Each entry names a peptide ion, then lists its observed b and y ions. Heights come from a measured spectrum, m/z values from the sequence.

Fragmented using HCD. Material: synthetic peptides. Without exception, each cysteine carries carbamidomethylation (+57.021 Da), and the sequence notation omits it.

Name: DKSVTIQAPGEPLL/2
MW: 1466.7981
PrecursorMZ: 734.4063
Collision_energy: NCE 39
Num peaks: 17
132.102 7 y1
244.129 18 b2
245.186 43 y2
331.161 9 b3
342.239 100 y3
386.714 2 b7++
422.232 2 b8++
430.230 10 b4
471.281 1 y4
531.277 9 b5
625.356 22 y6
644.361 9 b6
696.393 6 y7
772.420 7 b7
843.457 14 b8
940.510 1 b9
1126.574 9 b11

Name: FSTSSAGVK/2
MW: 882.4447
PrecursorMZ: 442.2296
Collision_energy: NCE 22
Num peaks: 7
147.113 10 y1
235.108 51 b2
325.179 4 y7++
461.272 9 y5
548.304 26 y6
649.352 100 y7
736.384 50 y8

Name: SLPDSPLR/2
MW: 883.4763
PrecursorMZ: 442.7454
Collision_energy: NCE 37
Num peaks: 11
175.119 22 y1
201.123 7 b2
288.203 2 y2
298.176 2 b3
342.687 16 y6++
385.256 16 y3
413.203 1 b4
472.288 100 y4
587.315 64 y5
597.288 1 b6
684.367 45 y6

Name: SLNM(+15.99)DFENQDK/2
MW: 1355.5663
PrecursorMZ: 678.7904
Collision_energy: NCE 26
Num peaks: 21
147.113 7 y1
201.123 27 b2
262.140 17 y2
315.166 15 b3
390.198 8 y3
462.202 10 b4
504.241 27 y4
521.711 7 y8++
577.229 7 b5
578.732 100 y9++
633.284 26 y5
635.274 9 y10++
724.297 2 b6
780.352 28 y6
853.340 3 b7
895.379 48 y7
967.383 1 b8
1042.415 27 y8
1095.441 2 b9
1156.458 41 y9
1210.468 2 b10

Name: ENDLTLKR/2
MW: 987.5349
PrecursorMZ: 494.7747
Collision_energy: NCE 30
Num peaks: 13
175.119 55 y1
244.093 8 b2
259.176 4 y4++
303.214 26 y2
315.719 19 y5++
359.120 14 b3
373.232 14 y6++
416.298 39 y3
430.253 21 y7++
517.346 100 y4
630.430 41 y5
745.457 52 y6
859.500 7 y7

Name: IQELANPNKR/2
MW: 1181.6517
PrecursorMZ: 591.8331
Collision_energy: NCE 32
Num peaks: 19
175.119 12 y1
242.150 54 b2
303.214 2 y2
314.680 1 y5++
350.198 2 y6++
371.193 38 b3
406.741 7 y7++
417.257 1 y3
471.262 14 y8++
484.277 5 b4
514.310 34 y4
535.291 33 y9++
555.314 3 b5
628.353 30 y5
669.357 1 b6
699.390 47 y6
812.474 43 y7
941.516 100 y8
1069.575 6 y9

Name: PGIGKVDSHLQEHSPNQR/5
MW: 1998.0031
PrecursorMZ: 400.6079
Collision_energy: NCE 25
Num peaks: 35
155.081 21 b2
175.119 14 y1
227.145 3 b5++
257.640 72 y4++
268.166 7 b3
276.679 4 b6++
297.828 5 b9+++
301.156 22 y5++
303.178 13 y2
325.187 8 b4
334.192 5 b7++
369.686 4 y6++
370.188 11 y9+++
415.874 6 y10+++
417.220 31 y3
421.223 9 b12+++
444.885 27 y11+++
446.238 35 b9++
453.282 9 b5
466.909 49 b13+++
483.227 38 y12+++
495.920 21 b14+++
498.236 14 y8++
514.273 100 y4
516.250 23 y13+++
528.271 5 b15+++
554.778 22 y9++
566.285 5 b16+++
566.809 8 b11++
577.956 16 y15+++
601.305 17 y5
631.330 27 b12++
666.824 6 y11++
667.377 4 b7
724.337 6 y12++

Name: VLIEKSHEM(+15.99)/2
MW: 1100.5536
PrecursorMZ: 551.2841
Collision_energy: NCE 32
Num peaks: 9
166.053 100 y1
213.160 20 b2
295.096 5 y2
445.208 16 y7++
501.750 16 y8++
647.282 14 y5
776.324 17 y6
889.408 32 y7
1002.492 7 y8

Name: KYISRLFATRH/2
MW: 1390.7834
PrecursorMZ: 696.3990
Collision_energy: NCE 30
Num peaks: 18
156.077 64 y1
292.166 6 b2
312.178 3 y2
405.250 4 b3
484.263 4 y4
494.278 4 y8++
540.814 2 b9++
550.820 4 y9++
618.864 100 b10++
631.331 9 y5
632.352 7 y10++
648.383 11 b5
744.415 12 y6
761.467 2 b6
908.535 2 b7
979.572 3 b8
1080.620 4 b9
1236.721 4 b10

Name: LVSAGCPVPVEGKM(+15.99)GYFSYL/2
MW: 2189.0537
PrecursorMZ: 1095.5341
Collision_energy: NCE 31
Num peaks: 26
213.160 23 b2
295.165 20 y2
300.192 19 b3
371.229 7 b4
382.197 4 y3
428.250 12 b5
529.266 6 y4
588.281 38 b6
685.334 27 b7
692.329 1 y5
703.837 13 y12++
784.402 43 b8
801.897 4 y14++
881.913 4 y15++
896.386 2 y7
910.423 2 y16++
980.523 6 b10
1024.481 7 y8
1081.502 26 y9
1109.566 2 b11
1210.545 19 y10
1309.613 5 y11
1406.666 100 y12
1441.718 4 b14
1505.734 2 y13
1602.787 21 y14

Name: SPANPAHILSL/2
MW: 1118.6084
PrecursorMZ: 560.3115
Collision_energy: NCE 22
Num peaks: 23
132.102 15 y1
185.092 19 b2
219.134 79 y2
256.129 20 b3
332.218 13 y3
338.164 7 b7++
370.172 43 b4
394.706 45 b8++
445.302 5 y4
451.248 99 b9++
468.269 6 y9++
494.764 100 b10++
516.795 29 y10++
538.262 5 b6
582.361 7 y5
653.398 2 y6
675.321 18 b7
750.451 64 y7
788.405 39 b8
864.494 28 y8
901.489 82 b9
935.531 20 y9
988.521 14 b10

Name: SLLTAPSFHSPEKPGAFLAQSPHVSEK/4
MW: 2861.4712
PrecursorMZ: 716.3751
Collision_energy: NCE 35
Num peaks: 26
147.113 23 y1
201.123 100 b2
300.161 5 y5++
314.207 13 b3
348.687 4 y6++
363.187 37 y3
415.255 7 b4
462.256 19 y4
599.315 14 y5
682.685 5 y19+++
696.367 50 y6
698.367 18 b13++
734.383 20 y14++
755.395 6 b22+++
783.400 21 y7
793.069 23 y22+++
816.748 8 y23+++
888.126 7 y25+++
911.458 38 y8
911.478 38 y17++
954.994 12 y18++
982.495 35 y9
1023.524 8 y19++
1095.579 10 y10
1242.648 7 y11
1467.759 14 y14